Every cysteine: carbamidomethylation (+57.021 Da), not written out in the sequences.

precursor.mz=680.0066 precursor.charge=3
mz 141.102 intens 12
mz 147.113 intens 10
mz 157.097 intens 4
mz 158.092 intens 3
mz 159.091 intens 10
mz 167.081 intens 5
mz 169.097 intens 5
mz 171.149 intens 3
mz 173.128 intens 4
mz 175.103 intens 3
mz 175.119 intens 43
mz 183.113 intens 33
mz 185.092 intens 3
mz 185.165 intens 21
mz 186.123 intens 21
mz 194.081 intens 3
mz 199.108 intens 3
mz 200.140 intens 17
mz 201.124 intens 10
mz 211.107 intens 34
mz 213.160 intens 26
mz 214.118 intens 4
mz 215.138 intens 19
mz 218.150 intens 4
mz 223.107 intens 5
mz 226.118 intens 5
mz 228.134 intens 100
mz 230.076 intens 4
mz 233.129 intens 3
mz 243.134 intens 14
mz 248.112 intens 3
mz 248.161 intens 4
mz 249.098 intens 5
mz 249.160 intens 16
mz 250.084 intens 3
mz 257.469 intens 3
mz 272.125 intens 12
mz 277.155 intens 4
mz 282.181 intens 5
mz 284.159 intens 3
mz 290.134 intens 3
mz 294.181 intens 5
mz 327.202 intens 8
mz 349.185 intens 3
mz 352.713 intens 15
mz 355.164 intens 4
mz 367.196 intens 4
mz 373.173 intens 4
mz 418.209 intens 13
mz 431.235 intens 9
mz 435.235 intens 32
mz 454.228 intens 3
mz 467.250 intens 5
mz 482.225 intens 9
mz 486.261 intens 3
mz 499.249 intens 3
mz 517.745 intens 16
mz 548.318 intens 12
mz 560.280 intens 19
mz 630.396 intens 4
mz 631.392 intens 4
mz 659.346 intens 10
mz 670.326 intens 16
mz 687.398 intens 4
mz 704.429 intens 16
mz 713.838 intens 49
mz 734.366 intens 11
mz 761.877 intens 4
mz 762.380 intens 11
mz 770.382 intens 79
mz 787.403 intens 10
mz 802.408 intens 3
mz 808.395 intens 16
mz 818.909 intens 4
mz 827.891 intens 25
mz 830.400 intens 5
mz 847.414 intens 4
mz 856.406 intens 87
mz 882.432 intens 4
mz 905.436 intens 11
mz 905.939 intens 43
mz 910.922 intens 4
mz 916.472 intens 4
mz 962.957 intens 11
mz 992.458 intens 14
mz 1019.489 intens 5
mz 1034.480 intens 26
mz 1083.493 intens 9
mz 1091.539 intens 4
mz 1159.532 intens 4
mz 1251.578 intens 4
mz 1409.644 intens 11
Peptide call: LNVGDISYNENDRIPYR
ID confidence: very strong
Elemental formula: C88H136N26O30
Mass error: +3.1 ppm
Protein match: C1q domain-containing protein (DPMN_192722, A0A9D4BH43)
Protein positions: 119-135
Species: Dreissena polymorpha
Precursor neutral mass: 2036.998 Da
Residues the ladder does not order: Y8-E10, N11-D12, P15-Y16
Assignments: 157.10 [int(VG)] | 158.09 [y1-NH3] | 173.13 [int(IS-CO)] | 175.12 [y1] | 183.11 [int(IS-H2O)] | 186.12 [int(NV-CO)] | 200.14 [a2] | 201.12 [int(IS)] | 211.11 [b2-NH3] | 214.12 [int(NV)] | 228.13 [b2] | 230.08 [int(ND)] | 272.13 [int(VGD)] | 327.20 [b3] | 352.71 [y5^2+] | 367.20 [b4-NH3] | 373.17 [int(GDIS)] | 418.21 [y3-NH3] | 435.24 [y3] | 467.25 [y7^2+] | 482.23 [b5-NH3] | 499.25 [b5] | 548.32 [y4] | 670.33 [y10^2+] | 687.40 [y5-NH3] | 704.43 [y5] | 713.84 [y11^2+] | 761.88 [y12-NH3^2+] | 770.38 [y12^2+] | 827.89 [y13^2+] | 856.41 [y14^2+] | 905.94 [y15^2+] | 916.47 [y7-NH3] | 962.96 [y16^2+] | 1409.64 [y11-NH3]

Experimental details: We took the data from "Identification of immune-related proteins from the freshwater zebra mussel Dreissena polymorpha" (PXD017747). The analysed material came from Dreissena polymorpha. enzyme=trypsin. Spectrometer: Q Exactive HF.